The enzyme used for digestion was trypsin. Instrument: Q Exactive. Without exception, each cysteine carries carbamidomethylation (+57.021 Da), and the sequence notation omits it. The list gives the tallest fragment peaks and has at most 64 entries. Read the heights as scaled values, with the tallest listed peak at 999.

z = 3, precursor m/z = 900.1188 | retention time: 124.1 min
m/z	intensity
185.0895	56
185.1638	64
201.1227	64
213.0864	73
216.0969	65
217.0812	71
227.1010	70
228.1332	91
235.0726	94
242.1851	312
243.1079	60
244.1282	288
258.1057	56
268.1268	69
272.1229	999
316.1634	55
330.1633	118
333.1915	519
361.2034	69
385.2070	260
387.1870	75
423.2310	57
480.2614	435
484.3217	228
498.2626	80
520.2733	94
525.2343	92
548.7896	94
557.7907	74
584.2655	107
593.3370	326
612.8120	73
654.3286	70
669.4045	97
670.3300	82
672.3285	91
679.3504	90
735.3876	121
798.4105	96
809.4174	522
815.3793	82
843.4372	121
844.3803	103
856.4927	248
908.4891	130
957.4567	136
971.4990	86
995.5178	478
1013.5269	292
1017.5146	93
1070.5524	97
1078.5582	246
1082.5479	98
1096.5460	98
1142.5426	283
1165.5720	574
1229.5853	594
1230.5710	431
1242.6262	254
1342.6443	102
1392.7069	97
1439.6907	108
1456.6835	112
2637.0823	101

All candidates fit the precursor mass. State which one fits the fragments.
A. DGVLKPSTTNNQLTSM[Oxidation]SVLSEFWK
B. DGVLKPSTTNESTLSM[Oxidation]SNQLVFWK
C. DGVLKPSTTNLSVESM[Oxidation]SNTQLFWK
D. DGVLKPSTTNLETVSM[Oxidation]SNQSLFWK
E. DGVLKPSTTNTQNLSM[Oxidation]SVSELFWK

E, which is DGVLKPSTTNTQNLSM[Oxidation]SVSELFWK. Match counts for b and y ions: 12 for A, 7 for B, 7 for C, 7 for D and 15 for E.

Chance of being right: 0.99
Labelled peaks: 333.1915: y2; 480.2614: y3; 593.3370: y4; 809.4174: y6; 908.4891: y7; 995.5178: y8; 498.2626: y8++; 1142.5426: y9; 1229.5853: y10; 272.1229: b3; 385.2070: b4; 1013.5269: b10; 557.7907: b11++; 1242.6262: b12; 735.3876: b14++; 316.1634: y2-NH3; 1078.5582: y9-CH4SO; 1392.7069: y12-CH4SO; 1439.6907: y12-NH3; 1096.5460: b11-H2O; 548.7896: b11-H2O++; 612.8120: b12-H2O++; 670.3300: b13-NH3++; 244.1282: a3; 201.1227: LS internal; 216.0969: TN internal; 217.0812: SE internal; 228.1332: NL internal; 235.0726: SM[Oxidation] internal; 242.1851: LK internal; 243.1079: QN internal; 330.1633: SEL internal; 387.1870: PSTT internal